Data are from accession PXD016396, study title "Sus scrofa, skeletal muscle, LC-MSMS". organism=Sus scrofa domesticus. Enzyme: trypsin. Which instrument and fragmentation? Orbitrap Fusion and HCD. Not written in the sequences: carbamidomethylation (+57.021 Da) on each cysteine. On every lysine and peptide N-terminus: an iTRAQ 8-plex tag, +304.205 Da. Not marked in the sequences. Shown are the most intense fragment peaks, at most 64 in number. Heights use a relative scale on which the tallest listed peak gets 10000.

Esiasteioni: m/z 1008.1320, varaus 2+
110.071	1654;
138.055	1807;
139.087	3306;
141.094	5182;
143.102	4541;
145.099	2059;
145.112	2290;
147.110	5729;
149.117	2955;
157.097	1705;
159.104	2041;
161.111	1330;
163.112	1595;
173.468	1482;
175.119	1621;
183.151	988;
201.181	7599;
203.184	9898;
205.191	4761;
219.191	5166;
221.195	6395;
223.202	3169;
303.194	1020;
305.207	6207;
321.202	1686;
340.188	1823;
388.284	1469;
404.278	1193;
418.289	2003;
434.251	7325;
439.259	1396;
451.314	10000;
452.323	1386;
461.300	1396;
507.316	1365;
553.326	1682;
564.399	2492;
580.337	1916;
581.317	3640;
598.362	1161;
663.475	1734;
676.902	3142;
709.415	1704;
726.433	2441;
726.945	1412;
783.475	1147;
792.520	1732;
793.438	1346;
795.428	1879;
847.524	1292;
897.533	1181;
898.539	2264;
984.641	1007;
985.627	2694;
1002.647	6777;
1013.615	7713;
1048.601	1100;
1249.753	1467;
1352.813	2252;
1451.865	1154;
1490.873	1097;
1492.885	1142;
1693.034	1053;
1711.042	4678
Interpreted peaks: 434.251 b1, 451.314 y1, 553.326 a2, 564.399 y2, 581.317 b2, 663.475 y3, 676.902 b6²⁺, 726.433 b7²⁺, 792.520 y4, 984.641 y6-H2O, 985.627 a3, 1002.647 y6, 1013.615 b3, 1352.813 b6, 1451.865 b7
Hits: {"EFKPIEVLK": "99%"}
PTMs: only the fixed ones | Theoretical neutral mass: 2014.2595 Da | Intensity explained: 31%